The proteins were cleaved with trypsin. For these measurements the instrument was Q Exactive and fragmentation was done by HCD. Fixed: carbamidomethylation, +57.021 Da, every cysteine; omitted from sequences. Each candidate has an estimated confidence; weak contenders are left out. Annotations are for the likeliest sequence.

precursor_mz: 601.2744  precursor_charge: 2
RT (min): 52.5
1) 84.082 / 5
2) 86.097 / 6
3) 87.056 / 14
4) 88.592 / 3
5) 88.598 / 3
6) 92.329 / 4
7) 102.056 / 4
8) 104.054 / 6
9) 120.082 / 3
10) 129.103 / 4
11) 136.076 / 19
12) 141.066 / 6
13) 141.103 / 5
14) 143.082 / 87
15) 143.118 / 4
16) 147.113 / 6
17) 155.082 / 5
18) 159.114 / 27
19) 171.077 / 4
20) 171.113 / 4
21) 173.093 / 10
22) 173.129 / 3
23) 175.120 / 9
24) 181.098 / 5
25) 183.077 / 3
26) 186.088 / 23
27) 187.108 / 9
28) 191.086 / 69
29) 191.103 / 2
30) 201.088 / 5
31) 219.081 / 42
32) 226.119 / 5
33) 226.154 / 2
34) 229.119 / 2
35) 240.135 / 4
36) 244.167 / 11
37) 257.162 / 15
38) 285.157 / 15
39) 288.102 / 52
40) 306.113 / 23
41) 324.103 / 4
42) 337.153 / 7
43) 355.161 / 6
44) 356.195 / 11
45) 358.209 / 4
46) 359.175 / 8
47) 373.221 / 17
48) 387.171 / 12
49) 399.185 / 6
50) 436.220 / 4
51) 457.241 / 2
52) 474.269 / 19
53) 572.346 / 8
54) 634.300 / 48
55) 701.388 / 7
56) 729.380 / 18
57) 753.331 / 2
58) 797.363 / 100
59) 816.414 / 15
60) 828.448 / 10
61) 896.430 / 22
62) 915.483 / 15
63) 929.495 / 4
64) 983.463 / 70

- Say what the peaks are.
  m/z 104.054: immonium M
m/z 136.076: immonium Y
m/z 159.114: int(SV-CO)
m/z 175.120: y1
m/z 187.108: int(SV)
m/z 191.086: a2
m/z 219.081: b2
m/z 288.102: b3-H2O
m/z 306.113: b3
m/z 324.103: int(YC)
m/z 356.195: y3-NH3
m/z 373.221: y3
m/z 387.171: b4-H2O
m/z 399.185: y6(2+)
m/z 457.241: y4-NH3
m/z 474.269: y4
m/z 634.300: y5
m/z 797.363: y6
m/z 896.430: y7
m/z 983.463: y8

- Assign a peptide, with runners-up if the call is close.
  SMSVYCTPTR
Posterior probability: 0.99
Alternative assignments: -
Further peaks fit a co-eluting peptide: GGAVVDEGPTGIK [z=2] - y1 147.113, b3 186.088, b4 285.157, y6 572.346, y7 701.388, y8 816.414, y9 915.483